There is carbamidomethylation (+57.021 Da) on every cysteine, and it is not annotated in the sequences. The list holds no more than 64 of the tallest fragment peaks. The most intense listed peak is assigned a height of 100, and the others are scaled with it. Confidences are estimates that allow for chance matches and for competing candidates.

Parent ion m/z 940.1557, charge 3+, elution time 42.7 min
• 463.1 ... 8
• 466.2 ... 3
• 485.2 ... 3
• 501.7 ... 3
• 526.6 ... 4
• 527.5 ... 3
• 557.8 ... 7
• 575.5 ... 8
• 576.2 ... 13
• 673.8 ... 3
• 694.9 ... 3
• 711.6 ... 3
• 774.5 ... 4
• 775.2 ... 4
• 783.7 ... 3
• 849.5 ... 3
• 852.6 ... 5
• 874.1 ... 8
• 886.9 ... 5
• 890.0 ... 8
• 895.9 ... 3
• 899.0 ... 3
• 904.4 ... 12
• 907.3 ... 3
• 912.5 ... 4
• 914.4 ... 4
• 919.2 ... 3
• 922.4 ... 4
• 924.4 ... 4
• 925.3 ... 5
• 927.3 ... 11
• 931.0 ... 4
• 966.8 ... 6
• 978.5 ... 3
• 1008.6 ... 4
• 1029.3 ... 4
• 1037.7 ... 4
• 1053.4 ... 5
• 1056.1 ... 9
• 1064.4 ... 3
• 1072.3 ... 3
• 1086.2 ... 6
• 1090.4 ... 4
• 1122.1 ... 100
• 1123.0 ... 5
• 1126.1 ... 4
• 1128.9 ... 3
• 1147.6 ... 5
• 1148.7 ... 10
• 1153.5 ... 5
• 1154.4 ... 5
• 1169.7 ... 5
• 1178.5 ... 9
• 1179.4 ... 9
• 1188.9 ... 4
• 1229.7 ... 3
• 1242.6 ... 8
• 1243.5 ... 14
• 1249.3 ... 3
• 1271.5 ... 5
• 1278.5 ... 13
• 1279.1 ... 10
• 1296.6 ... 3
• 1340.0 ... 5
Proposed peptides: {"M[Dioxidation]VAELPVDALAEDAPVYYKPTAVPAR": "85%"}
PTMs: dioxidation on M1 | Formula: C127H200N30O40S | Monoisotopic mass: 2817.4259 Da | Intensity explained: 39% | Bond coverage: 6 of 25 | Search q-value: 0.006 | Residues whose order the peaks leave open: M1-V2, A3-E4, P6-A9, L10-E12, D13-T21, A22-R26
Explained peaks:
• 463.1 ... 8 b4+
• 466.2 ... 3 unknown
• 485.2 ... 3 unknown
• 501.7 ... 3 unknown
• 526.6 ... 4 unknown
• 527.5 ... 3 unknown
• 557.8 ... 7 unknown
• 575.5 ... 8 unknown
• 576.2 ... 13 b5+
• 673.8 ... 3 unknown
• 694.9 ... 3 unknown
• 711.6 ... 3 unknown
• 774.5 ... 4 y14++
• 775.2 ... 4 unknown
• 783.7 ... 3 unknown
• 849.5 ... 3 unknown
• 852.6 ... 5 unknown
• 874.1 ... 8 unknown
• 886.9 ... 5 unknown
• 890.0 ... 8 unknown
• 895.9 ... 3 unknown
• 899.0 ... 3 unknown
• 904.4 ... 12 unknown
• 907.3 ... 3 unknown
• 912.5 ... 4 unknown
• 914.4 ... 4 unknown
• 919.2 ... 3 unknown
• 922.4 ... 4 unknown
• 924.4 ... 4 unknown
• 925.3 ... 5 unknown
• 927.3 ... 11 unknown
• 931.0 ... 4 y17++
• 966.8 ... 6 unknown
• 978.5 ... 3 unknown
• 1008.6 ... 4 unknown
• 1029.3 ... 4 unknown
• 1037.7 ... 4 unknown
• 1053.4 ... 5 unknown
• 1056.1 ... 9 unknown
• 1064.4 ... 3 unknown
• 1072.3 ... 3 unknown
• 1086.2 ... 6 unknown
• 1090.4 ... 4 unknown
• 1122.1 ... 100 y21++
• 1123.0 ... 5 unknown
• 1126.1 ... 4 unknown
• 1128.9 ... 3 unknown
• 1147.6 ... 5 unknown
• 1148.7 ... 10 unknown
• 1153.5 ... 5 b21++
• 1154.4 ... 5 unknown
• 1169.7 ... 5 unknown
• 1178.5 ... 9 y22++
• 1179.4 ... 9 unknown
• 1188.9 ... 4 unknown
• 1229.7 ... 3 unknown
• 1242.6 ... 8 unknown
• 1243.5 ... 14 y23++ or a12+
• 1249.3 ... 3 unknown
• 1271.5 ... 5 b12+
• 1278.5 ... 13 unknown
• 1279.1 ... 10 y24++
• 1296.6 ... 3 unknown
• 1340.0 ... 5 unknown

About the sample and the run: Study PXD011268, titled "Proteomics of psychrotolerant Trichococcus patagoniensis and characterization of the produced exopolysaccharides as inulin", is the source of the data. Source organism: Trichococcus patagoniensis. The peptides result from digestion with trypsin. For these measurements the instrument was LTQ Orbitrap and fragmentation was done by CID. Fragment masses are of low resolution, good to about 0.5 m/z.